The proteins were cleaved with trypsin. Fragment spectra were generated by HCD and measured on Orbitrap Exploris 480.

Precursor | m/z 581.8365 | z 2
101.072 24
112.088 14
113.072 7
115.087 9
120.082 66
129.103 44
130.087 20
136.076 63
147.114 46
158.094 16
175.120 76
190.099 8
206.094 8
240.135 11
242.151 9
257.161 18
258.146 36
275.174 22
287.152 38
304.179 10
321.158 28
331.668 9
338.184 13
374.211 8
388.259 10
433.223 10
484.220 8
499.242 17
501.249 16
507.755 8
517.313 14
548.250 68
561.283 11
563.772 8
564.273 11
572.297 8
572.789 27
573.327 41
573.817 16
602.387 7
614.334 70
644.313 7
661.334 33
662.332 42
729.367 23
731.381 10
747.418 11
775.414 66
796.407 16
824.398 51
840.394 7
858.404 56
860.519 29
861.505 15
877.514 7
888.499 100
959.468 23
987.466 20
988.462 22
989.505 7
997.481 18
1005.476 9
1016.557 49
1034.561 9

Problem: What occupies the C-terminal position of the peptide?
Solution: K = lysine.

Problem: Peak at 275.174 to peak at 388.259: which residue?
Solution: With a residue mass of 113.084, leucine or isoleucine (L/I) matches the gap of 113.085.

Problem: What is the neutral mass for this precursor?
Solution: Using (m/z − 1.00728) × 2, the mass is 1161.658 Da.

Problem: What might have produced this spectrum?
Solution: {"ERFQTLLQK": "very strong, 99%"}

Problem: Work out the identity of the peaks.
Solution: 888.499 b7; 120.082 imm F; 775.414 b6; 1016.557 b8; 147.114 y1; 129.103 y1-H2O; 662.332 b5; 573.327 precursor-NH3++; 258.146 y2-NH3; 101.072 imm Q; 275.174 y2; 130.087 y1-NH3; 257.161 y2-H2O; 112.088 imm R-NH3; 517.313 y8++; 747.418 a6; 561.283 b4; 433.223 b3; 388.259 y3; 331.668 b5++; 644.313 b5-H2O; 877.514 y7; 602.387 y5
Another precursor seems to contribute: FREDLYYR [z=2] - 175.120 y1; 304.179 b2; 338.184 y2; 501.249 y3; 548.250 b4; 614.334 y4; 661.334 b5; 824.398 b6; 858.404 y6; 987.466 b7